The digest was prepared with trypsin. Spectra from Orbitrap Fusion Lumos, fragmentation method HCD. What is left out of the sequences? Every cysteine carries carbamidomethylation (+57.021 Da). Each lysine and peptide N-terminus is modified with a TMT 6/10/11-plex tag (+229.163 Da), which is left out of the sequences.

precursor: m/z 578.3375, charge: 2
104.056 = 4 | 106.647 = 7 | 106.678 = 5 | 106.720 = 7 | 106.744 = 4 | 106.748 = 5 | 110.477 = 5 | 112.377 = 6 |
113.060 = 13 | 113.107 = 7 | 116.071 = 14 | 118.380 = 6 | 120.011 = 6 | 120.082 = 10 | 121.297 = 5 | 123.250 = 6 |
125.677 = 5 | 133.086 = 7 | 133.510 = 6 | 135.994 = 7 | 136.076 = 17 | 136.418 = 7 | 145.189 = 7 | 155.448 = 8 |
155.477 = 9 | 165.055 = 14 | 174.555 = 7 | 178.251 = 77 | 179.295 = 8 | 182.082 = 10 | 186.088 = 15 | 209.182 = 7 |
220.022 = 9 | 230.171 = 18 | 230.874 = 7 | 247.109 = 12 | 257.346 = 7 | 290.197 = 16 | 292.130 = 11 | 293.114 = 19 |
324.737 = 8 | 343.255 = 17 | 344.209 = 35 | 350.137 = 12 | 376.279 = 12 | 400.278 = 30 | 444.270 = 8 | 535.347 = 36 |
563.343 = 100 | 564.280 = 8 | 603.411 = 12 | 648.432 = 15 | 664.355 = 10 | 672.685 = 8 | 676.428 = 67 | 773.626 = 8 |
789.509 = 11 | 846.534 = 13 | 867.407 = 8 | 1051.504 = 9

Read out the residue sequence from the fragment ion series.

Charge 2+ and m/z 578.3375 put the neutral mass of the precursor at 1154.660 Da.

b series, read from the N-terminus, starting from a proton (1.007):
b1 343.255: +342.248 = L/I with the terminal +229.16
b2 400.278: +57.023 = G
b3 563.343: +163.065 = Y
b4 676.428: +113.085 = L/I
b5 789.509: +113.081 = L/I
b6 846.534: +57.025 = G
Beyond the last b ion, up to the whole peptide (MH+, less water): 291.12 = possibly Q + Y (order not shown)

These singly charged ions give only part of the sequence: LGYLLG<gap 291.12>. Any L could be I.

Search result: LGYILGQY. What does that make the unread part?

291.12: QY, 291.122 by calculation
The whole peptide comes to 1154.654 Da, against 1154.660 measured.

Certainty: firm, 99%
Labelled peaks: 136.076: immonium Y, 182.082: y1, 230.171: whole tag, 292.130: y2-H2O, 293.114: y2-NH3, 343.255: b1, 350.137: y3-NH3, 400.278: b2, 535.347: a3, 563.343: b3, 648.432: a4, 676.428: b4, 789.509: b5, 846.534: b6